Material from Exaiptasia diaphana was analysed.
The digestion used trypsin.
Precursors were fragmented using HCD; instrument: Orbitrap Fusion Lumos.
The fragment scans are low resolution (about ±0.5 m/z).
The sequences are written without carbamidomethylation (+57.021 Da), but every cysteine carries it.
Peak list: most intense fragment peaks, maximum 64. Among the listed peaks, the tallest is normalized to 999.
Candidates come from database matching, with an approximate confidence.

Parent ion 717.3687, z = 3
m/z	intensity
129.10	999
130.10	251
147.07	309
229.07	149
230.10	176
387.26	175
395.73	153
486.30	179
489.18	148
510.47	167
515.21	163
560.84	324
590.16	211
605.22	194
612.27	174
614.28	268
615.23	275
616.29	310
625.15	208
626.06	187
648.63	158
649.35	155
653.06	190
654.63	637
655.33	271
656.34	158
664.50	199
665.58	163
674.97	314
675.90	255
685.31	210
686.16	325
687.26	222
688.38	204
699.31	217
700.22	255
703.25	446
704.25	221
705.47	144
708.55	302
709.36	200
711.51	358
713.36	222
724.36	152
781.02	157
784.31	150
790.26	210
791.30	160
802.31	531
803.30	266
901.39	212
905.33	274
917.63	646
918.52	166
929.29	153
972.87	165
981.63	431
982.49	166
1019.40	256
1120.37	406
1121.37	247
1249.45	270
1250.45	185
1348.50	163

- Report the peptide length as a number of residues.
  It has 20 residues.

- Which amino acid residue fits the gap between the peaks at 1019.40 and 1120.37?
  The residue mass of threonine (T) is 101.05, which matches the gap of 100.97.

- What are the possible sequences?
  STKGDTLVVETNDGKEETVK (very strong)

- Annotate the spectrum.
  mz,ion
147.07,y1
605.22,y5
790.26,y7
395.73,y7^2
905.33,y8
1019.40,y9
1120.37,y10
560.84,y10^2
1249.45,y11
625.15,y11^2
1348.50,y12
674.97,y12^2
724.36,y13^2
781.02,y14^2
917.63,y17^2
981.63,y18^2
654.63,y18^3
489.18,b5
590.16,b6
703.25,b7
802.31,b8
901.39,b9
229.07,y2-NH3
616.29,y11-H2O^2
685.31,b7-H2O
784.31,b8-H2O
614.28,b12-H2O^2
700.22,b14-H2O^2
711.51,parent-H2O^3
704.25,b7 isotope
803.30,b8 isotope
1121.37,y10 isotope
1250.45,y11 isotope

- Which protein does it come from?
  Myosin heavy chain (A0A913XA98), residues 47 to 66 (other genes whose proteins hold it: 1).

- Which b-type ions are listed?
  b5, b6, b7, b8 and b9.